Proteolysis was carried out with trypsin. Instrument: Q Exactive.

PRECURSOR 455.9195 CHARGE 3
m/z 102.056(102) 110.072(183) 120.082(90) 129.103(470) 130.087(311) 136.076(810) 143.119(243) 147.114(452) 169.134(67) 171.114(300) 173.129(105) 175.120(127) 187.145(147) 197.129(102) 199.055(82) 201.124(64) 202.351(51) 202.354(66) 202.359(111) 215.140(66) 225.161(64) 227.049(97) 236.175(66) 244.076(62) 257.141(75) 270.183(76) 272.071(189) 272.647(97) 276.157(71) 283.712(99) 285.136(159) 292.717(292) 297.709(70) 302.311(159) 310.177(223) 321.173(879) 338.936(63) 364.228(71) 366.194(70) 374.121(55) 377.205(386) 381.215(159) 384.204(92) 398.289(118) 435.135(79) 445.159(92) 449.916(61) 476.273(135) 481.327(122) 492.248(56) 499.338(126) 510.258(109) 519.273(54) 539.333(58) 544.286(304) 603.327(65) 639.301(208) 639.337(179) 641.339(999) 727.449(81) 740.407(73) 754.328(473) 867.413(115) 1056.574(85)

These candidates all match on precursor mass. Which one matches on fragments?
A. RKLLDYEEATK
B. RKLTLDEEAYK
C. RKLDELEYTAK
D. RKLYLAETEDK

Final answer: B, RKLTLDEEAYK.

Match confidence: near certain
Interpreted peaks: [(147.114, "y1"), (310.177, "y2"), (381.215, "y3"), (510.258, "y4"), (639.301, "y5"), (754.328, "y6"), (867.413, "y7"), (398.289, "b3"), (499.338, "b4"), (727.449, "b6"), (364.228, "b6++"), (1056.574, "b9"), (129.103, "y1-H2O"), (130.087, "y1-NH3"), (492.248, "y4-H2O"), (481.327, "b4-H2O"), (297.709, "b5-H2O++"), (449.916, "precursor-H2O+++"), (374.121, "int DEE"), (445.159, "int DEEA"), (102.056, "immonium E"), (136.076, "immonium Y")]